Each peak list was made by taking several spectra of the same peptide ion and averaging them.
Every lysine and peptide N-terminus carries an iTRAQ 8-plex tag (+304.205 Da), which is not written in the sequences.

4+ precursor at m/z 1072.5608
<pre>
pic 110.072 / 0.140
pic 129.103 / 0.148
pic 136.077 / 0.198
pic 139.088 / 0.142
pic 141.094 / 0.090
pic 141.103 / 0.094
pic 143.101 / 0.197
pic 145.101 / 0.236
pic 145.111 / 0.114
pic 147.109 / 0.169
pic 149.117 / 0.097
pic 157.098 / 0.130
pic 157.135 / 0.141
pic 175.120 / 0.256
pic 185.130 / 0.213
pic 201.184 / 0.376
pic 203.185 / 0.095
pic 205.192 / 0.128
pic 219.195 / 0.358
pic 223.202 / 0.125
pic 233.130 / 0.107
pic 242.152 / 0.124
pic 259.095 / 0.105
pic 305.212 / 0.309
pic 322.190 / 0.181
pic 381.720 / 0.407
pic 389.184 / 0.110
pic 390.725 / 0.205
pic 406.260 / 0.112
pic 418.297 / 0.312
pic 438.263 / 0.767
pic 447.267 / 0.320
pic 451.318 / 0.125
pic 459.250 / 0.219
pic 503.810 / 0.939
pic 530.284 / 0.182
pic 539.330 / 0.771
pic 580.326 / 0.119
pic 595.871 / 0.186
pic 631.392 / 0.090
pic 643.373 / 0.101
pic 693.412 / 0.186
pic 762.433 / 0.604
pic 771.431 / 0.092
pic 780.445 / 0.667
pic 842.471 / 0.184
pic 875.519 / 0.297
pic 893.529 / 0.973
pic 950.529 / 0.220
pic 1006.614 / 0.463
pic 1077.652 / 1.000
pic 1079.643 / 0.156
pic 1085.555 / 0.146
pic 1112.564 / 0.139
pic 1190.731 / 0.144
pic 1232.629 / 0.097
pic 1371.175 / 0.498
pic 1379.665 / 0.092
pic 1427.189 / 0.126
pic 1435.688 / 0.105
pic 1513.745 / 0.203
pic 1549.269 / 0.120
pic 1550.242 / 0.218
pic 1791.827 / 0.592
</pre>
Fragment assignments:
m/z 110.072: immonium H
m/z 129.103: int. GV-CO
m/z 136.077: immonium Y
m/z 157.098: int. GV
m/z 157.135: int. LA-CO
m/z 175.120: y(1)
m/z 185.130: int. LA
m/z 242.152: int. QL
m/z 259.095: int. EE
m/z 305.212: tag ion
m/z 322.190: y(2)
m/z 389.184: int. PYQ
m/z 406.260: b(1)
m/z 459.250: y(3)
m/z 530.284: y(4)
m/z 580.326: b(3)
m/z 643.373: y(5)
m/z 693.412: b(4)
m/z 762.433: b(5)-H2O
m/z 771.431: y(6)
m/z 780.445: b(5)
m/z 842.471: y(7)
m/z 875.519: b(6)-H2O
m/z 893.529: b(6)
m/z 950.529: int. PYQEK
m/z 1006.614: b(7)
m/z 1077.652: b(8)
m/z 1085.555: y(9)
m/z 1112.564: y(16)^2+
m/z 1190.731: b(9)
m/z 1371.175: y(20)^2+
m/z 1379.665: y(11)
m/z 1427.189: y(21)-NH3^2+
m/z 1435.688: y(21)^2+
m/z 1513.745: y(23)^2+
m/z 1549.269: y(24)^2+
m/z 1791.827: y(15)
Rank 1: TSSLSILAIAGVEPYQEKPGEEYMNEAQLAHFR, probability 99%
Modifications: only the fixed ones; Molecular formula: C177[13C]14H300N48[15N]2O59S; Calculated mass: 4286.2143 Da; Share of listed intensity explained: 58%; Cleavages seen: 22 of 32; From protein: RNA polymerase-binding transcription factor DksA (dksA, P0ABS1); Protein positions: 9-41

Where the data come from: The sample was prepared from Escherichia coli. Fragmentation technique: HCD.